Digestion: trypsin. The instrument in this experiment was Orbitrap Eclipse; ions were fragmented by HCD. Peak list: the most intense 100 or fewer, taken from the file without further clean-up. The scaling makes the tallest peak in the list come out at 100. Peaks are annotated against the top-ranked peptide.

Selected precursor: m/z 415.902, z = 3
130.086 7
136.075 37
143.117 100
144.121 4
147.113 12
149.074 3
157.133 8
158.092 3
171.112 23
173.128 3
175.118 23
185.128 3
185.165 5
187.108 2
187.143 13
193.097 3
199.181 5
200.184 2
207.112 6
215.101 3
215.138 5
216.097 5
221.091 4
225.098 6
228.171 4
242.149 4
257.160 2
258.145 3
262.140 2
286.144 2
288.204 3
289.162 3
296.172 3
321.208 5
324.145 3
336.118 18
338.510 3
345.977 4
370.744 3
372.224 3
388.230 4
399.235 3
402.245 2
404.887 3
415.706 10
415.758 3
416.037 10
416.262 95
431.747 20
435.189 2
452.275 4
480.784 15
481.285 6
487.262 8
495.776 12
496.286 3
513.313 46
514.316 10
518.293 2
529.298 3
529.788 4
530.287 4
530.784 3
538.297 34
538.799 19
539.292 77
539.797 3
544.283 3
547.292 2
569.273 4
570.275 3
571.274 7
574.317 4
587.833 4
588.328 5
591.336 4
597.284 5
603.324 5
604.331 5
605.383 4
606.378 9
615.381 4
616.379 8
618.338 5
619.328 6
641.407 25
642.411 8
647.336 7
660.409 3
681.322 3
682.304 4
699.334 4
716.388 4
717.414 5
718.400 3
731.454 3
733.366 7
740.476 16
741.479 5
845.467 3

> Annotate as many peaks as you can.
136.075: imm. Y
143.117: a2
144.121: a2 13C
158.092: y1-17
171.112: b2
175.118: y1
187.108: VD-28 internal
193.097: GY-28 internal
215.101: VD internal
221.091: GY internal
228.171: VK internal
242.149: QI internal
257.160: y4^2
258.145: a3
288.204: y2
321.208: y5^2
336.118: DGY internal
370.744: y6^2
399.235: y3-17
435.189: VDGY internal
452.275: y7^2
480.784: y8^2
481.285: y8^2 13C
496.286: y4-17
513.313: y4
514.316: y4 13C
529.298: y9-18^2
529.788: y9-17^2
530.287: y9-17^2 13C
538.297: y9^2
538.799: y9^2 13C
587.833: y10^2
641.407: y5
642.411: y5 13C
740.476: y6
741.479: y6 13C

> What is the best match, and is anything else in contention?
AVDGYVKPQIR - 0.99

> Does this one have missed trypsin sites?
It has none.

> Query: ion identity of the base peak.
The signal at m/z 143.117 corresponds to a2, namely the first 2 residues (AV), charge 1+, minus CO.

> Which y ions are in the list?
y1, y2, y4, y5, y6, y7, y8, y9 and y10.